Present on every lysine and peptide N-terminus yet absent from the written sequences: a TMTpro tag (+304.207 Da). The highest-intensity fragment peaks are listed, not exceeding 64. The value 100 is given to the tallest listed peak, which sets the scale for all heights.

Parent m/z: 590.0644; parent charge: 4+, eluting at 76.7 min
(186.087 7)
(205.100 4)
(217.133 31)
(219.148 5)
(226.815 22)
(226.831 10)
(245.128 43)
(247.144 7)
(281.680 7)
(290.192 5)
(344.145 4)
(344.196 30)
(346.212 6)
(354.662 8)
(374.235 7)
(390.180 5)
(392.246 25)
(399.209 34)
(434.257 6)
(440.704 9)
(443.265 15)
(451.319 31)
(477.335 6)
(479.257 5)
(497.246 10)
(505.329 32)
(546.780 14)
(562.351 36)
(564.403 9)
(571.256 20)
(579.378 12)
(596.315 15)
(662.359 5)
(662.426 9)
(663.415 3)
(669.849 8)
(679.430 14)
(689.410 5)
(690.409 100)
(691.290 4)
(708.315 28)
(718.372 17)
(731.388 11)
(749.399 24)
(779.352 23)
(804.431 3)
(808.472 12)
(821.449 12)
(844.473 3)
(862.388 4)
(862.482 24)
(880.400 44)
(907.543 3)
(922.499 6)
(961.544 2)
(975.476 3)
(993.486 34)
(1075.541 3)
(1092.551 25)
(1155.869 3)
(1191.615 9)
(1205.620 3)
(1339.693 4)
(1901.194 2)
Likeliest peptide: SLGQMTPFVVLTAHGDHSR (0.99)
Chemical formula: C97[13C]7H166N28[15N]2O30S
Error: +0.1 ppm
Bond coverage: 15 of 18
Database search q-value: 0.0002
From protein: Two-component response regulator (Bd0299, Q6MR02)
Taxon: Bdellovibrio bacteriovorus
Residues whose order the peaks leave open: G15-D16, H17-R19
Marked peaks:
int(GQ): 186.087
int(PF-CO): 217.133
int(FV-CO): 219.148
int(PF): 245.128
int(FV): 247.144
int(PFV): 344.196
int(FVV): 346.212
y6++: 354.662
y7++: 390.180
b1: 392.246
y3: 399.209
y8++: 440.704
int(PFVV): 443.265
a2: 477.335
y13+++: 479.257
y9++: 497.246
b2: 505.329
y10++: 546.780
b3: 562.351
y5: 571.256
y11++: 596.315
y12++: 669.849
b4: 690.409
y6-NH3: 691.290
y6: 708.315
y13++: 718.372
y7: 779.352
b5: 821.449
y8-H2O: 862.388
y8: 880.400
b6: 922.499
y9-H2O: 975.476
y9: 993.486
y10: 1092.551
y11: 1191.615

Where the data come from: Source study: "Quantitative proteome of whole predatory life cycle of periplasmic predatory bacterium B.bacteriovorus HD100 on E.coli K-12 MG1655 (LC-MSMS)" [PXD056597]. Species sampled: Bdellovibrio bacteriovorus HD100. Sample details: strain: HD100 and K-12 MG1655; material: cell pellet; genotype: wild type; medium: Ca/HEPES buffer. The digestion used trypsin. Acquired on Orbitrap Fusion Lumos.